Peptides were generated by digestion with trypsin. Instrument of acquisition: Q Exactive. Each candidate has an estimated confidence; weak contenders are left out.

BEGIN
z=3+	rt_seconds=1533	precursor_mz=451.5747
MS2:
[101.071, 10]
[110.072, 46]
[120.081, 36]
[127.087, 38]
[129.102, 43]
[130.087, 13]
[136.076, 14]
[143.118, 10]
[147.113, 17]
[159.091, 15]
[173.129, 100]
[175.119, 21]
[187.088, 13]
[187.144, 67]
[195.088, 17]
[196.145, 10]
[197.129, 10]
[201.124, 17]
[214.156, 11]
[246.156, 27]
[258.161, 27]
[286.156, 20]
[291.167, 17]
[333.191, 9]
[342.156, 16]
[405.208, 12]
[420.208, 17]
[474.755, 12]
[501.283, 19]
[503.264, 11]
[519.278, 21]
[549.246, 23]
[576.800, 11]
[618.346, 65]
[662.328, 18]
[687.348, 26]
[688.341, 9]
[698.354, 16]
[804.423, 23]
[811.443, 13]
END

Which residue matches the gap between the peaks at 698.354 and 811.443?
Between the peaks lies a gap of 113.089, matching leucine or isoleucine (L/I), for which the residue mass is 113.084.

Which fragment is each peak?
ion	m/z
H immonium	110.072
F immonium	120.081
y1-H2O	129.102
y1-NH3	130.087
y1	147.113
a2	173.129
b2	201.124
int. FGH	342.156
b4	405.208
b9++	474.755
b10++	503.264
y11++	576.800
y7	698.354
y8	811.443

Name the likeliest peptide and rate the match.
SLFGHLGHVGSNK
Posterior probability: 99%
Lower-ranked matches: none
Apparently also in the isolation window: VWVVEGSK, charge 2, m/z 452.25; its peaks: b2 286.156, y3 291.167, y4 420.208, y5 519.278, y6 618.346, y7 804.423